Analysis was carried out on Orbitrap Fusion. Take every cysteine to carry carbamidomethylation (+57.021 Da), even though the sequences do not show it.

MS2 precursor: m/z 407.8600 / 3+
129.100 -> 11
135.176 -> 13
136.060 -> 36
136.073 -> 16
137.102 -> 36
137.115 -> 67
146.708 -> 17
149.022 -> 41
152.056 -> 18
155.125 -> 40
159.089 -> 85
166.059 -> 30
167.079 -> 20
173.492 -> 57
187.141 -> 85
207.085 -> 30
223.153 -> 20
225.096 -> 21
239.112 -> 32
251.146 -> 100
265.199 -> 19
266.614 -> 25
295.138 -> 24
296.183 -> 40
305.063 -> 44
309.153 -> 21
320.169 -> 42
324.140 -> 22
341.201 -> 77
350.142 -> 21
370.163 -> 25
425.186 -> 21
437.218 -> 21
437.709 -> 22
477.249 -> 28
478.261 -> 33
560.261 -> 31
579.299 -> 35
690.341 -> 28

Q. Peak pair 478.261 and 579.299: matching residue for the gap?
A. The distance between the peaks is 101.038, which fits the residue mass of threonine (T), 101.048.

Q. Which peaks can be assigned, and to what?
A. y(1)+ (155.125), y(2)+ (341.201), y(3)+ (478.261), y(4)+ (579.299), y(8)+++ (370.163), b(2)+ (251.146), y(1)-H2O+ (137.115), y(5)-NH3+ (690.341), y(7)-H3PO4++ (437.218), b(3)-H3PO4+ (320.169), a(2)+ (223.153), int. THW (425.186), imm W (159.089)

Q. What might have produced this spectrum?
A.
- LHS(+79.97)PQTHWK(+8.01)	almost certain